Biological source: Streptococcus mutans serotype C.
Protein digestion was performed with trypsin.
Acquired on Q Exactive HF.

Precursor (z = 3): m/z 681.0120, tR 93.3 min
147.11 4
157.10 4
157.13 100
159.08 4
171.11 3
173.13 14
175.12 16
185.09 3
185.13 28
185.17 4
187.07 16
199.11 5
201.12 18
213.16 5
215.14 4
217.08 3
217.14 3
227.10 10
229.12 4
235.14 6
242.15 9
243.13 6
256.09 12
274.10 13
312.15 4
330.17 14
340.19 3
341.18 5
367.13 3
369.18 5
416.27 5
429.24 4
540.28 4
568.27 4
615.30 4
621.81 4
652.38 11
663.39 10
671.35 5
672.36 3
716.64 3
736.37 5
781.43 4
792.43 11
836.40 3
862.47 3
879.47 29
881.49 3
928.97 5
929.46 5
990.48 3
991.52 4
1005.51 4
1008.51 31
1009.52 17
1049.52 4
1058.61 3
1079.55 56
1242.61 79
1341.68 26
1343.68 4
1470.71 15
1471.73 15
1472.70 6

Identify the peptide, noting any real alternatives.
AIGESLEVYAESEFNKVR
How sure: confident, 99%

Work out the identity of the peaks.
175.12 y1; 663.39 y5; 792.43 y6; 879.47 y7; 1008.51 y8; 1079.55 y9; 540.28 y9 2+; 1242.61 y10; 621.81 y10 2+; 1341.68 y11; 671.35 y11 2+; 1470.71 y12; 928.97 y16 2+; 185.13 b2; 242.15 b3; 157.13 a2; 159.08 GE-CO internal; 171.11 IG internal; 173.13 SL-CO internal; 187.07 GE internal; 201.12 SL internal; 215.14 LE-CO internal; 217.08 ES internal; 229.12 EV internal; 243.13 LE internal; 256.09 GES-H2O internal; 274.10 GES internal; 312.15 ESL-H2O internal; 330.17 ESL internal

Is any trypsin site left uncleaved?
1 left uncut: after K16.

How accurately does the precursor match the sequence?
Using the theoretical m/z of 681.0127, one obtains an error of -1.1 ppm.

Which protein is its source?
DUF2130 domain-containing protein (IGS65_002500, A0AAX1K3Q2), residues 290 to 307.